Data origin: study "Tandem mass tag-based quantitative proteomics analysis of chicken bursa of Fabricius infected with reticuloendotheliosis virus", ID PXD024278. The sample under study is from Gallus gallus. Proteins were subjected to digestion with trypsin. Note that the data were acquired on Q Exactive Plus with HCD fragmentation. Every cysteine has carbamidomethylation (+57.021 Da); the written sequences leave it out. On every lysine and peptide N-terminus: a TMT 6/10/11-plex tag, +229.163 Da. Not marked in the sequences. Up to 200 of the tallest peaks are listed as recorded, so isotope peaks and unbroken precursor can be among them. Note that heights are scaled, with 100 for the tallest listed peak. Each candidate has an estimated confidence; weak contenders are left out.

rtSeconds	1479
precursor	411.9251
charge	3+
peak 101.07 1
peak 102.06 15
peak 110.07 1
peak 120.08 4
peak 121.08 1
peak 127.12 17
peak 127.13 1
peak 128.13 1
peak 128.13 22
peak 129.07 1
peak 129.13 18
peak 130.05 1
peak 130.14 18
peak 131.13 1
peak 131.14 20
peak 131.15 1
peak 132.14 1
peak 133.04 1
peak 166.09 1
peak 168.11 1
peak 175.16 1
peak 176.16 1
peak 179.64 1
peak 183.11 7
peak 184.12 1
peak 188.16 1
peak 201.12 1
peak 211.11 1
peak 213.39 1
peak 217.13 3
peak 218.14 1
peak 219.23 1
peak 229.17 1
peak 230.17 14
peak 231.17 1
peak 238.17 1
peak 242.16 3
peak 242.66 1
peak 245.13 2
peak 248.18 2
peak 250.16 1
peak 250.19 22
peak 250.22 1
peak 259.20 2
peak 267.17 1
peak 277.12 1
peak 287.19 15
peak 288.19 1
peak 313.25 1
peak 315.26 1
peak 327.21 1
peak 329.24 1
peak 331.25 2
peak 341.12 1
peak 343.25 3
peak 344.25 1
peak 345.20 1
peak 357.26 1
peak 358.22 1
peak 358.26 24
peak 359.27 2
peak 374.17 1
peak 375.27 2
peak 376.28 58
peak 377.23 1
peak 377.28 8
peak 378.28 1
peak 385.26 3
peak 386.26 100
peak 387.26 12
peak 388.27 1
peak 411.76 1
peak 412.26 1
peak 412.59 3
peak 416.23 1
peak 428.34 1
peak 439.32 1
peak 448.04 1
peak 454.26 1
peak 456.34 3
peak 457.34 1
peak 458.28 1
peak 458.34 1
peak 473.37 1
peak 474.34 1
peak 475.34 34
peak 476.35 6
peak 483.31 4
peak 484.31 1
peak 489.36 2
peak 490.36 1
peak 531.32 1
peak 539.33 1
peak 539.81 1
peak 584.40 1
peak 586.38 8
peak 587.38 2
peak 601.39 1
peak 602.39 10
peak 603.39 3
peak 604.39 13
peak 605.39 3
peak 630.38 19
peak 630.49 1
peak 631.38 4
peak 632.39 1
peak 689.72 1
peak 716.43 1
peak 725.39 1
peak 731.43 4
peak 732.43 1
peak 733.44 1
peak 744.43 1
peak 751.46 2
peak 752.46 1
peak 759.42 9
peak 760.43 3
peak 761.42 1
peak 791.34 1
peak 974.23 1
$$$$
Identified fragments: 376.28 -> y1 +K; 475.34 -> y2 +V; 238.17 -> y2^2+; 604.39 -> y3 +E; 751.46 -> y4 +F; 287.19 -> b1 +G; 386.26 -> b2 +V; 483.31 -> b3 +P; 630.38 -> b4 +F; 759.42 -> b5 +E; 586.38 -> y3-H2O; 259.20 -> a1; 358.26 -> a2; 602.39 -> a4; 731.43 -> a5; 217.13 -> PF-CO internal; 245.13 -> PF internal; 277.12 -> FE internal; 374.17 -> PFE internal; 102.06 -> immonium E; 120.08 -> immonium F; 230.17 -> tag ion; 127.12 -> reporter ion; 127.13 -> reporter ion; 128.13 -> reporter ion; 128.13 -> reporter ion; 129.13 -> reporter ion; 130.14 -> reporter ion; 131.14 -> reporter ion; 131.15 -> reporter ion; 121.08 -> immonium F iso1; 132.14 -> reporter ion iso1; 218.14 -> PF-CO internal iso1; 231.17 -> tag ion iso1; 288.19 -> b1 iso1; 377.28 -> y1 iso1; 378.28 -> y1 iso2; 387.26 -> b2 iso1; 388.27 -> b2 iso2; 476.35 -> y2 iso1; 484.31 -> b3 iso1; 587.38 -> y3-H2O iso1; 603.39 -> a4 iso1; 605.39 -> y3 iso1; 631.38 -> b4 iso1; 632.39 -> b4 iso2; 732.43 -> a5 iso1; 733.44 -> a5 iso2; 752.46 -> y4 iso1; 760.43 -> b5 iso1
Likeliest peptide: GVPFEVK (prob. 99%)
Molecular formula: C53[13C]8H98N10[15N]2O14; Calculated monoisotopic mass: 1232.7535 Da; Intensity explained: 84%; Bonds covered: 6 of 6; Taxon: Gallus gallus; Measured neutral mass: 1232.753 Da